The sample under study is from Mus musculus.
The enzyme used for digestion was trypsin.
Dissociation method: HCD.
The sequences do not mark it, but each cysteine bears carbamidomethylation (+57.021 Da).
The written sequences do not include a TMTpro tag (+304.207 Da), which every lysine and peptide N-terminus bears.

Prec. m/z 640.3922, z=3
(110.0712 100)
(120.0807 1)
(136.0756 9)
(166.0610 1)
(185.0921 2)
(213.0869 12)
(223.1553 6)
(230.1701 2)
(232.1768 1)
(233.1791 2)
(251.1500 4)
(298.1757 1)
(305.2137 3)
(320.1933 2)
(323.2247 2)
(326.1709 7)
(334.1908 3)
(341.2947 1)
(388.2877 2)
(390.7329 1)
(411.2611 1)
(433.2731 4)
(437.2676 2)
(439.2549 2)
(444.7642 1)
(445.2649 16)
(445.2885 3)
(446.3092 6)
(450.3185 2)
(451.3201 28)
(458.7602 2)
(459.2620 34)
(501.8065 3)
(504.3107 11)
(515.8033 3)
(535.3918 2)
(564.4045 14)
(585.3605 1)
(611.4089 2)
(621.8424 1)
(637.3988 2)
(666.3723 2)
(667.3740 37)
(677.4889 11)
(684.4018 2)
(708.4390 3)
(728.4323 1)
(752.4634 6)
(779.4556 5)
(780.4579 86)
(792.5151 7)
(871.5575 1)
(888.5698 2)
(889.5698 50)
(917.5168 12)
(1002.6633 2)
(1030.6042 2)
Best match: QAYLHIPDIIK
P(correct): 99%
Close rivals: none found
Molecular formula: C78[13C]14H149N17[15N]4O22; Calculated mass: 1918.1537 Da; Precursor error: +0.5 ppm; Share of listed intensity explained: 86%; Bonds covered: 10 of 10; Neutral mass: 1918.155 Da; Order not fixed by the main ion series: none
Identified fragments:
* 451.3201 = y1
* 564.4045 = y2
* 677.4889 = y3
* 792.5151 = y4
* 889.5698 = y5
* 445.2885 = y5++
* 708.4390 = y9++
* 433.2731 = b1
* 504.3107 = b2
* 667.3740 = b3
* 780.4579 = b4
* 917.5168 = b5
* 459.2620 = b5++
* 1030.6042 = b6
* 515.8033 = b6++
* 621.8424 = b8++
* 871.5575 = y5-H2O
* 752.4634 = a4
* 185.0921 = internal PD-CO
* 213.0869 = internal PD
* 223.1553 = internal LH-CO
* 251.1500 = internal LH
* 326.1709 = internal IPD
* 439.2549 = internal IPDI
* 110.0712 = H immonium
* 136.0756 = Y immonium
* 305.2137 = intact tag